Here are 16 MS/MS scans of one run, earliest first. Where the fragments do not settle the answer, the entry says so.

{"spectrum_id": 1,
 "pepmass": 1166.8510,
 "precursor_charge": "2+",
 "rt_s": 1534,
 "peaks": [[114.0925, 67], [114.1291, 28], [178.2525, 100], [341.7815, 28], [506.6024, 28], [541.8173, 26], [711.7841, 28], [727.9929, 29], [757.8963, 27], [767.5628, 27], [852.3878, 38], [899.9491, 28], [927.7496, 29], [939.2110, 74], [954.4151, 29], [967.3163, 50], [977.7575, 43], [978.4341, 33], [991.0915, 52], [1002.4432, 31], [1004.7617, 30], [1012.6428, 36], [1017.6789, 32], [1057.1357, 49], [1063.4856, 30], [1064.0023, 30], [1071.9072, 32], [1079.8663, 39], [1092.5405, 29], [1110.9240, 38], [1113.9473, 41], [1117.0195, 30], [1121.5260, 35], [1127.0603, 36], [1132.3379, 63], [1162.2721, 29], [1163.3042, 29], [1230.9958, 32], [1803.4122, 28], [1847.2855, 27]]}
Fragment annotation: none
Ranked matches: unassigned

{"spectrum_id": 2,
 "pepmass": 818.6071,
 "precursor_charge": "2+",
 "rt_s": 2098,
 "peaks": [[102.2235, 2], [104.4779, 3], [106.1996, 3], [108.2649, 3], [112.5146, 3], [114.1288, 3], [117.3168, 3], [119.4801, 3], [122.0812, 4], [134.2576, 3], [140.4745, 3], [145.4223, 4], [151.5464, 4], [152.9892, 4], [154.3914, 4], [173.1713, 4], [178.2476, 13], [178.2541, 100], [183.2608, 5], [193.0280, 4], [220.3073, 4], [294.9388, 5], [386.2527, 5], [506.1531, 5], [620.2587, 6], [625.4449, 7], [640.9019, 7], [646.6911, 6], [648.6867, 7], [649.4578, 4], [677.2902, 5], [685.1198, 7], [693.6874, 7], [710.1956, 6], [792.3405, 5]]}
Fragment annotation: none
Ranked matches: no confident match

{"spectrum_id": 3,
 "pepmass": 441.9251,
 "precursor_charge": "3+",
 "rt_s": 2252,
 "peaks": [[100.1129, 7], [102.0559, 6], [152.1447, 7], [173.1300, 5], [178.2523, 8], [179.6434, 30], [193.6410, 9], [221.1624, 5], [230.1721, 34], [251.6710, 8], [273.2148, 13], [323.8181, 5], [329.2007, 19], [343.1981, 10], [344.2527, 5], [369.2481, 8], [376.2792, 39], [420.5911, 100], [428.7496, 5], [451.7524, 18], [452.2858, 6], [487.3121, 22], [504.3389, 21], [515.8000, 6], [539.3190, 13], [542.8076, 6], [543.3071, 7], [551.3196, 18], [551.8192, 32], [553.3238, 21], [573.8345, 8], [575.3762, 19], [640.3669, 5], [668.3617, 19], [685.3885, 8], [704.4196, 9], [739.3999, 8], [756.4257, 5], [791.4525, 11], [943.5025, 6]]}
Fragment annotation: 376.2792: y1, 504.3389: y2, 575.3762: y3, 704.4196: y4, 791.4525: y5, 193.6410: b1(2+), 487.3121: y2-NH3, 685.3885: b4-CH4SO, 756.4257: b5-CH4SO, 420.5911: parent-CH4SO(3+), 102.0559: immonium E, 230.1721: tag ion
Ranked matches:
1. (+229.16)-RM(+15.99)SEAQK(+229.16): 0.98
Modified residues: a TMT 6/10/11-plex tag on the N-terminus, oxidation on M2 and a TMT 6/10/11-plex tag on K7
Intensity explained: 48%
Backbone bonds with an ion: 6 of 6
Taxon: Desulfitobacterium hafniense

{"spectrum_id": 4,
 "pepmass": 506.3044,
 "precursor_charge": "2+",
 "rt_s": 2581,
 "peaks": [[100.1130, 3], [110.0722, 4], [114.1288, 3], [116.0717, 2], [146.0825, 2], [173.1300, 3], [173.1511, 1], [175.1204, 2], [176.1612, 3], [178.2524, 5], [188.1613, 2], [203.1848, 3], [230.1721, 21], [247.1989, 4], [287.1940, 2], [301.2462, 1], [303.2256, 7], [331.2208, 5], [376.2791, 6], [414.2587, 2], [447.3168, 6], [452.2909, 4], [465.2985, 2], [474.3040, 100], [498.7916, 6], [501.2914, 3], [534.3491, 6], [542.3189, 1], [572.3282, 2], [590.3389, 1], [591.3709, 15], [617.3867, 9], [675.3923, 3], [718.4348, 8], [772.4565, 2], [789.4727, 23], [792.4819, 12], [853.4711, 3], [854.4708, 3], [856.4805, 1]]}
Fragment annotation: none
Ranked matches: no peptide assigned

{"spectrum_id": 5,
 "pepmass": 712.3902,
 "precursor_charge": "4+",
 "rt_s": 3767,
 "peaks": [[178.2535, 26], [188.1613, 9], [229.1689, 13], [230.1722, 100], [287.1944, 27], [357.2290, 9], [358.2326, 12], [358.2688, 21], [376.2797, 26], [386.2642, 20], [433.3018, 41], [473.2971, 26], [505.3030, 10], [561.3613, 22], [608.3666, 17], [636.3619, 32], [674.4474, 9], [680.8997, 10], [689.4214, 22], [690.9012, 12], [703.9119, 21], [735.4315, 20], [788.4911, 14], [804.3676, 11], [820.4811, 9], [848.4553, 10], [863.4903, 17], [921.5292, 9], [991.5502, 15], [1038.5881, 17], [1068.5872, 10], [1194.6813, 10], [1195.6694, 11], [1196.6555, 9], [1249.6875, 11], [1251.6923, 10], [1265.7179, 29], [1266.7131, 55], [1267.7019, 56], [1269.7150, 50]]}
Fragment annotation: none
Ranked matches: no peptide assigned

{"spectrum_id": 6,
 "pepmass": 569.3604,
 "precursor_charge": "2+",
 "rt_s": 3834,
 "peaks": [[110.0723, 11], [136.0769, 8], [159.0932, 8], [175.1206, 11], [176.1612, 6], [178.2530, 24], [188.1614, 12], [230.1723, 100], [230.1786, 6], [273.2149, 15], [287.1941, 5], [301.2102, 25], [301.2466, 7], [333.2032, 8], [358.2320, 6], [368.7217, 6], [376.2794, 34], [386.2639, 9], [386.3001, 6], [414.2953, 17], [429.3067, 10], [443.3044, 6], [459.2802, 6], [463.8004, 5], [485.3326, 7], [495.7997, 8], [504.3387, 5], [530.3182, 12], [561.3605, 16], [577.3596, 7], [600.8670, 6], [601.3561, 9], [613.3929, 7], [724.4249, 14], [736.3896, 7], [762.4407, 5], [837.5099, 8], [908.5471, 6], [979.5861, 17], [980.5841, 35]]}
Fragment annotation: 376.2794: y1, 504.3387: y3, 561.3605: y4, 724.4249: y5, 837.5099: y6, 301.2102: b1, 414.2953: b2, 577.3596: b3, 762.4407: b6, 273.2149: a1, 386.3001: a2, 136.0769: immonium Y, 230.1723: tag ion
Ranked matches:
1. (+229.16)-ALYGAGK(+229.16): 0.80

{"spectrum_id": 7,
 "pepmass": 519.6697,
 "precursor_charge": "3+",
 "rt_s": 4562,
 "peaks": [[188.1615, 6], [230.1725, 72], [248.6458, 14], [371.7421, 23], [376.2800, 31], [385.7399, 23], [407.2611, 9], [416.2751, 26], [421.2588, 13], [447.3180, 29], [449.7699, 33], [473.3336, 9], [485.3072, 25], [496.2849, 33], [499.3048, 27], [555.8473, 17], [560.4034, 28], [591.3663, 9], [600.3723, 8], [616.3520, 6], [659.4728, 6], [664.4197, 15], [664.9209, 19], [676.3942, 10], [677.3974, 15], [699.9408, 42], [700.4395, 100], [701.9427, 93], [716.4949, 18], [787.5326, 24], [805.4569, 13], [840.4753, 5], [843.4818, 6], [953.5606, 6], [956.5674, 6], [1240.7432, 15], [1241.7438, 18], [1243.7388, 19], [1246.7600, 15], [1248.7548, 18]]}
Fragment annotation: none
Ranked matches: not identified

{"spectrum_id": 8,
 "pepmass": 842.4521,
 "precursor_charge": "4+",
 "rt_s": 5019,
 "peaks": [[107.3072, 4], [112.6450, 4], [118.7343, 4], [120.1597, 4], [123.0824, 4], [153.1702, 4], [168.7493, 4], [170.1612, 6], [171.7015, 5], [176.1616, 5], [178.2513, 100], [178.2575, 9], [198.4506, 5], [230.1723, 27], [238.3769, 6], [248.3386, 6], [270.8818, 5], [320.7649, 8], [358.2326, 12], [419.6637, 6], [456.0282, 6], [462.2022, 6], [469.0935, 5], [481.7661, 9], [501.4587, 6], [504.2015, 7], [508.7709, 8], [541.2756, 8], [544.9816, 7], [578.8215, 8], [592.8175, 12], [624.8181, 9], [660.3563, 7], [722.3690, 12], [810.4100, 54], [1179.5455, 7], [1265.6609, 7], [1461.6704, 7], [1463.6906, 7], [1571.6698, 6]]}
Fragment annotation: none
Ranked matches: no peptide assigned

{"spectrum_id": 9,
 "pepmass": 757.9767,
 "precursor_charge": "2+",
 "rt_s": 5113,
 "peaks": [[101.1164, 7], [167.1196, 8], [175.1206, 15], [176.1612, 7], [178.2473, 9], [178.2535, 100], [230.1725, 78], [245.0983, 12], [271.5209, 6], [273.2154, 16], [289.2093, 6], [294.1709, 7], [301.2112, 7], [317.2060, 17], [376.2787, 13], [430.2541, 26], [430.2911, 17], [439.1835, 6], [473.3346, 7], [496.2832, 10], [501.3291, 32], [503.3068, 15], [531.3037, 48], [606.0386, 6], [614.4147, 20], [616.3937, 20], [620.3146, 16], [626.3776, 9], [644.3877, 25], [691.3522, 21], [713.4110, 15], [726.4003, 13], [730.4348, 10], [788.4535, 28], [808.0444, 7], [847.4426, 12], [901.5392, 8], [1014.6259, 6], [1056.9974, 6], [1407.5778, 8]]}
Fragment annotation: 376.2787: y1, 788.4535: y7, 901.5392: y8, 1014.6259: y9, 317.2060: b1, 430.2911: b2, 501.3291: b3, 614.4147: b4, 289.2093: a1, 473.3346: a3, 230.1725: tag ion
Ranked matches:
1. (+229.16)-SLAIIGPSGGGK(+229.16): 0.90
Modified residues: a TMT 6/10/11-plex tag on the N-terminus and a TMT 6/10/11-plex tag on K12
Intensity explained: 33%
Backbone bonds with an ion: 6 of 11
Taxon: Desulfitobacterium hafniense

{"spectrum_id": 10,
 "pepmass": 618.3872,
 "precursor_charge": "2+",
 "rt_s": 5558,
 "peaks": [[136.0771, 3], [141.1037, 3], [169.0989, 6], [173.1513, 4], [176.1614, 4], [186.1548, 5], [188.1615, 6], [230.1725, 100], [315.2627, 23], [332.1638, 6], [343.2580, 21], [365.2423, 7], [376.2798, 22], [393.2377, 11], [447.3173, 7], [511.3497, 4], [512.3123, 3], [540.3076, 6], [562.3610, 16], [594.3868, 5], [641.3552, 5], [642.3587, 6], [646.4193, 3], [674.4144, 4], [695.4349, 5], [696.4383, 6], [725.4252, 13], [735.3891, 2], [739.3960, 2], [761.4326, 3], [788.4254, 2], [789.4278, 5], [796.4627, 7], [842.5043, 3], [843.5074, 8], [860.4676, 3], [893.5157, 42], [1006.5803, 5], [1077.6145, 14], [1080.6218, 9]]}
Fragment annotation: none
Ranked matches: unassigned

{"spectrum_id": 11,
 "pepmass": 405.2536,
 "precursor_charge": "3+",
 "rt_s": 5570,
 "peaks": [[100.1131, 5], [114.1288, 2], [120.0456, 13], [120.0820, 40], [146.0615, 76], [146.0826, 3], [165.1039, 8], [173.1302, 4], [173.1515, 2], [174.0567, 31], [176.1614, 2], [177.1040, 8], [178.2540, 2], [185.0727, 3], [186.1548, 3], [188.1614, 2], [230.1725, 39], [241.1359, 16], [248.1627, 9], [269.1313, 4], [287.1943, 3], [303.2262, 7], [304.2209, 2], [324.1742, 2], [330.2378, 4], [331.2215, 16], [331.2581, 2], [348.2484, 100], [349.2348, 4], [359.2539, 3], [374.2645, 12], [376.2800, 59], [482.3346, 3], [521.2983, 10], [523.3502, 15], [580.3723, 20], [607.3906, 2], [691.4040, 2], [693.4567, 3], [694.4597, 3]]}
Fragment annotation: 376.2800: y1, 523.3502: y2, 580.3723: y3, 287.1943: b1, 691.4040: b5, 359.2539: y1-NH3, 120.0820: immonium F, 230.1725: tag ion
Ranked matches:
1. (+229.16)-GTVFGFK(+229.16): 0.55

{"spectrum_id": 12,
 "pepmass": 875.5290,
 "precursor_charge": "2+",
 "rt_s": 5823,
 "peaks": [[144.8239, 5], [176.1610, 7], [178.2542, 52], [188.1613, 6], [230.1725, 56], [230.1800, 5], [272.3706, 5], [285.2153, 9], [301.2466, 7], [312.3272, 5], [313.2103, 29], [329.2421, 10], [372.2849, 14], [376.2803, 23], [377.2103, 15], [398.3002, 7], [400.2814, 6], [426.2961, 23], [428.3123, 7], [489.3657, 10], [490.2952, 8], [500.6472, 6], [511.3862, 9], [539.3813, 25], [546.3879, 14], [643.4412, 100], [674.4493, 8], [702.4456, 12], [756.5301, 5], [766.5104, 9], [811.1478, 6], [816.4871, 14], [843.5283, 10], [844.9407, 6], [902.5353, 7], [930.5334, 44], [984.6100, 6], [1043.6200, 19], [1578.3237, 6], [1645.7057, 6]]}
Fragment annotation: 376.2803: y1, 489.3657: y2, 546.3879: y3, 643.4412: y4, 756.5301: y5, 984.6100: y7, 377.2103: b1, 490.2952: b2, 426.2961: b2-CH4SO, 539.3813: b3-CH4SO, 702.4456: b4-CH4SO, 816.4871: b5-CH4SO, 930.5334: b6-CH4SO, 1043.6200: b7-CH4SO, 843.5283: parent-CH4SO(2+), 230.1725: tag ion
Ranked matches:
1. (+229.16)-M(+15.99)IIYNNIPGLK(+229.16): 0.99
Modified residues: a TMT 6/10/11-plex tag on the N-terminus, oxidation on M1 and a TMT 6/10/11-plex tag on K11
Intensity explained: 62%
Backbone bonds with an ion: 8 of 10
Taxon: Desulfitobacterium hafniense

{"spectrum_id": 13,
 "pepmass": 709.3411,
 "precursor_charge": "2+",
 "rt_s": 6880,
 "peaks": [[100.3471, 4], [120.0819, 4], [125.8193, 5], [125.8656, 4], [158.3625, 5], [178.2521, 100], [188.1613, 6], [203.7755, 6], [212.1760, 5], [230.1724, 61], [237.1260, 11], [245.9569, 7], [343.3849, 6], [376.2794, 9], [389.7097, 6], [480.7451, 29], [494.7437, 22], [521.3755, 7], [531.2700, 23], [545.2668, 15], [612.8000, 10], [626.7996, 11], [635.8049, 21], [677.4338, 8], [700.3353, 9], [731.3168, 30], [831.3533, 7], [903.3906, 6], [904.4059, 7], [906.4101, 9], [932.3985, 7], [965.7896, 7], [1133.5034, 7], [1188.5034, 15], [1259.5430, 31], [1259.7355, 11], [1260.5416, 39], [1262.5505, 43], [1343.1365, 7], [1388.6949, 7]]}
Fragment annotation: none
Ranked matches: unidentified

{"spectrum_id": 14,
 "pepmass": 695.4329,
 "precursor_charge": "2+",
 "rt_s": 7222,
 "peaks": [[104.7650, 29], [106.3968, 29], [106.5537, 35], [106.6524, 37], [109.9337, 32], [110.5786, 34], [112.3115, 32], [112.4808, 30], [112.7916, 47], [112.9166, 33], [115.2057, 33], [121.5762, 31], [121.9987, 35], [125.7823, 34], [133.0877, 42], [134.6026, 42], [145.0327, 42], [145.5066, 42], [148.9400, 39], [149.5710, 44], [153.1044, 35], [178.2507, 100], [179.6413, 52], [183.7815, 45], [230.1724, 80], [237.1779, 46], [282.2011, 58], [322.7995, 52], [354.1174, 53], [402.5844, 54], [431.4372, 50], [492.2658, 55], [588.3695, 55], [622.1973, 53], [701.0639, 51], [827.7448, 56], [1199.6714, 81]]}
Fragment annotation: none
Ranked matches: unknown

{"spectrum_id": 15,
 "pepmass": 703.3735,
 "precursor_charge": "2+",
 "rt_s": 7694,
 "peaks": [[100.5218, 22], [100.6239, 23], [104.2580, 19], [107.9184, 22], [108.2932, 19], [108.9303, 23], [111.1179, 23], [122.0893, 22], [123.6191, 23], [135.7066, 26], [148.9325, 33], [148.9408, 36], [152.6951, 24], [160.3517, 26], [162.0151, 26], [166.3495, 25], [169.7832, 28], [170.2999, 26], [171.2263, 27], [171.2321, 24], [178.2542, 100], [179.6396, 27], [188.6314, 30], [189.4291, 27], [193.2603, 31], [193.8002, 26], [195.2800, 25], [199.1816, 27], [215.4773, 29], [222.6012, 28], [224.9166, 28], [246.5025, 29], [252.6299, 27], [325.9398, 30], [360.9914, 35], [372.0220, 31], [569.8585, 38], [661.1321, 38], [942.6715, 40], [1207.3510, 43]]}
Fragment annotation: none
Ranked matches: unknown

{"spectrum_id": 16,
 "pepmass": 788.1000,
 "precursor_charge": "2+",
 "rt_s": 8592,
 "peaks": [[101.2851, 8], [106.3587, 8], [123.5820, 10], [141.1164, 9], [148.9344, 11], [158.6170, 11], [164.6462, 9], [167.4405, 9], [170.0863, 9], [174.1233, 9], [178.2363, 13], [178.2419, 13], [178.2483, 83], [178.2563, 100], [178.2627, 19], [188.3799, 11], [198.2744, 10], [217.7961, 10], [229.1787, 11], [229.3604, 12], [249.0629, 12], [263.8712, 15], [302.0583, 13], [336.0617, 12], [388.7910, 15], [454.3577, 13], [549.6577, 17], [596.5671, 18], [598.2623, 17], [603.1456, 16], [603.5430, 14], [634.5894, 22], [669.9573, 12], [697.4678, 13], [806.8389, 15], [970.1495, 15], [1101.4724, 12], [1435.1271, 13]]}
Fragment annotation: none
Ranked matches: no peptide assigned

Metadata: This sample is of Desulfitobacterium hafniense DCB-2 origin. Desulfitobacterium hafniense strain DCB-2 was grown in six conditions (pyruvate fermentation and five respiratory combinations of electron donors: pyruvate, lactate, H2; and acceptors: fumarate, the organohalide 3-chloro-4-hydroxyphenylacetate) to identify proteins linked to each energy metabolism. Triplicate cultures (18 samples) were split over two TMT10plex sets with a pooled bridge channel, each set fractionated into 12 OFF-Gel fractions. Recorded for this sample: strain: DCB-2; material: cells; extract: OFF-Gel peptide fraction; fraction: 12. Digestion was done with trypsin. Acquired on Orbitrap Fusion Lumos with HCD.